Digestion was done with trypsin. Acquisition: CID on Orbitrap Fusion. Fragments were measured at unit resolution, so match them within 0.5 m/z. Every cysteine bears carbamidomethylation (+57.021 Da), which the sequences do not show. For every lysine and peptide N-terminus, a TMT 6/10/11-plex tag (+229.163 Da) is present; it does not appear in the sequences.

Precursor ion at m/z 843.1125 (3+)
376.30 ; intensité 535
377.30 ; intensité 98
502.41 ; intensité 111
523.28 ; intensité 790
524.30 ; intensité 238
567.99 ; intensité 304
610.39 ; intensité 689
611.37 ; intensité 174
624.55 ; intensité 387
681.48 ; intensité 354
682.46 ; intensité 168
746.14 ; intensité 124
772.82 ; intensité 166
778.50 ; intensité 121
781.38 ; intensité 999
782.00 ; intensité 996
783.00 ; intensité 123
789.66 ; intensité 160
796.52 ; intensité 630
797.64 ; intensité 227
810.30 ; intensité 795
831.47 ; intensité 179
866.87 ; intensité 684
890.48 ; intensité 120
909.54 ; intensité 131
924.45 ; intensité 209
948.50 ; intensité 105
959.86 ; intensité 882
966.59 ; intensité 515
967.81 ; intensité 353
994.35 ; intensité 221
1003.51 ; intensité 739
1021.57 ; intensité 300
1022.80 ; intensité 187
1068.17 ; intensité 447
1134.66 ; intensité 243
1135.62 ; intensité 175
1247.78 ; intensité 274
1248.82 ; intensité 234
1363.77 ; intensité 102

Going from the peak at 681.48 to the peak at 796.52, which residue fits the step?
The gap equals 115.04 and corresponds to aspartate (D), which has a residue mass of 115.03.

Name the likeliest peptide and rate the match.
1) ADELMTMLLDQAGLDASFK, probability 99%

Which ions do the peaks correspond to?
376.30 → y1
377.30 → y1 isotope
523.28 → y2
524.30 → y2 isotope
567.99 → b8 2+
610.39 → y3
611.37 → y3 isotope
624.55 → b9 2+
681.48 → y4
682.46 → y4 isotope
746.14 → b11 2+
778.50 → y5-H2O
781.38 → b12 2+
796.52 → y5
797.64 → y5 isotope
810.30 → b13 2+
866.87 → b14 2+
890.48 → b6
909.54 → y6
924.45 → b15 2+
948.50 → y7-H2O
959.86 → b16 2+
966.59 → y7
1021.57 → b7
1134.66 → b8
1135.62 → b8 isotope
1247.78 → b9
1248.82 → b9 isotope

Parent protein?
Apoptosis inhibitory 5 (PAPYR_4400, A0ABQ8UMG6), residues 243 to 261.

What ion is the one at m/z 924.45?
m/z 924.45 is b15 2+: the first 15 residues (ADELMTMLLDQAGLD), charge 2+.

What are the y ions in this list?
y1, y2, y3, y4, y5, y6 and y7.